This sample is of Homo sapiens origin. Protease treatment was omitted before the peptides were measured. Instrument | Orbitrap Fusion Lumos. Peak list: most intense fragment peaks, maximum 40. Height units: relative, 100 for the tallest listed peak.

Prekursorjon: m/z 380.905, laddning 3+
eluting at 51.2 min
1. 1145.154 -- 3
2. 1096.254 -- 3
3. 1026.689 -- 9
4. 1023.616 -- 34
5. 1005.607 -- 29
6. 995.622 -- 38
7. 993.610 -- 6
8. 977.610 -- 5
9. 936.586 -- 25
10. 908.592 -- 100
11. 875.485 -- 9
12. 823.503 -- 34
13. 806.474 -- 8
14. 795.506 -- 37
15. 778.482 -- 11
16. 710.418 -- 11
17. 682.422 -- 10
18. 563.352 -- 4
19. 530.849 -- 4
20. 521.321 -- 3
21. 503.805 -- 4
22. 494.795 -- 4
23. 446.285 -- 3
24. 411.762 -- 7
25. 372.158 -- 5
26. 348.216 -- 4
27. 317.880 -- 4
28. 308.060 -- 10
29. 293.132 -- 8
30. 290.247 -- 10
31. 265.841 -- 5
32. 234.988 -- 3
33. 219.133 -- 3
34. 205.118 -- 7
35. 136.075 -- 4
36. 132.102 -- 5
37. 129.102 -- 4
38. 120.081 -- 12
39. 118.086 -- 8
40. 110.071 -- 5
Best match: HLRRFILSV 99%
Mods: none | Elemental formula: C53H89N17O11 | Backbone bonds with an ion: 5 of 8 | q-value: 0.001 | Species: Homo sapiens | Observed mass: 1139.693 Da
Annotation:
110.07	Imm-H
118.09	y1
120.08	Imm-F
205.12	y2
503.81	b8-NH3++
563.35	b4
682.42	a5
710.42	b5
795.51	a6
806.47	b6-NH3
823.50	b6
908.59	a7
936.59	b7
995.62	a8
1005.61	b8-H2O
1023.62	b8